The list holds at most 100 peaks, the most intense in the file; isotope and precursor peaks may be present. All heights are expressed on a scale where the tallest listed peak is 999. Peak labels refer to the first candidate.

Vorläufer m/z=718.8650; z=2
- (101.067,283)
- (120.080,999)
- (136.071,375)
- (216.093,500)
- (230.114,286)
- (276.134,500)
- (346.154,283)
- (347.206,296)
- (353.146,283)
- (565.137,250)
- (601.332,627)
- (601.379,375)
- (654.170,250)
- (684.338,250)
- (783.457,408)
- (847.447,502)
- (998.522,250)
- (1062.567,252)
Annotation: 120.080 -> imm(F) | 230.114 -> internal-SAA | 276.134 -> b(3) | 601.332 -> y(7) | 847.447 -> y(9) | 998.522 -> y(11)-CH4SO
Peptide call: GAFVSQVM(+15.99)PGSAAAK
Match probability: 60%
Measured neutral mass: 1435.715 Da

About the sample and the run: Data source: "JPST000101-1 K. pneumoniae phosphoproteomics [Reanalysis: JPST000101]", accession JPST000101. The sample under study is from Klebsiella pneumoniae. Bacterial proteins digested, phosphopeptides enriched, analysed by LC-MS/MS on a TripleTOF 5600. Sample details: extract: phosphopeptide enrichment. Protease: trypsin. The instrument was TripleTOF 5600.